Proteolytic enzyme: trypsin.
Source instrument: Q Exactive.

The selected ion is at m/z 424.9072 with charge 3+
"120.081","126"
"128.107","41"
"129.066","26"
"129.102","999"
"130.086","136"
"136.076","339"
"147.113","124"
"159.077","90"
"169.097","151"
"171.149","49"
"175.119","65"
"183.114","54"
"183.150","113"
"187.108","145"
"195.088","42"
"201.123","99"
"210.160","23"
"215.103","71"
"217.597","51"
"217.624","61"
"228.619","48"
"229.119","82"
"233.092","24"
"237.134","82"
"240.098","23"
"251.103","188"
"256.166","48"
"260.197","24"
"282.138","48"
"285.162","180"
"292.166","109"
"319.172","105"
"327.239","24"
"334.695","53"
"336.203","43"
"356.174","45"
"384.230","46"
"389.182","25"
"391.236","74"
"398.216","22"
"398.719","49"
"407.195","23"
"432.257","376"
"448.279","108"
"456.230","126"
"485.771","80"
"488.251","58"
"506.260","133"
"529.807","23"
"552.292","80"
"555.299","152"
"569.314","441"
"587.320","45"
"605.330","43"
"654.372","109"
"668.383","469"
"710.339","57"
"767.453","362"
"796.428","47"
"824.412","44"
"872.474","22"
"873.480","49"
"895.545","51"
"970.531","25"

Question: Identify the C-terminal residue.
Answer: The residue is arginine (R).

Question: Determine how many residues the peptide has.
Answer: Peptide length = 11 residues.

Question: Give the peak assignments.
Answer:
  136.076 imm. Y
  171.149 a2
  175.119 y1
  228.619 y4++
  285.162 y5++
  319.172 y3
  334.695 y6++
  391.236 internal YKV
  407.195 internal DYK
  456.230 y4
  506.260 internal VDYK
  552.292 y5-NH3
  569.314 y5
  587.320 y10++
  605.330 b5
  668.383 y6

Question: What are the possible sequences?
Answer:
* VVDYKVIHGSR [near certain, 98%]

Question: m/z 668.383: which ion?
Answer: m/z 668.383 represents y6, namely the last 6 residues (VIHGSR), charge 1+.

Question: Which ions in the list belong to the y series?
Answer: y1, y3, y4, y5, y6 and y10.

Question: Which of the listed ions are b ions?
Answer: b5.

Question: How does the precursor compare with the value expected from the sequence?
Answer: By calculation the m/z is 424.9068, which means an error of +0.9 ppm.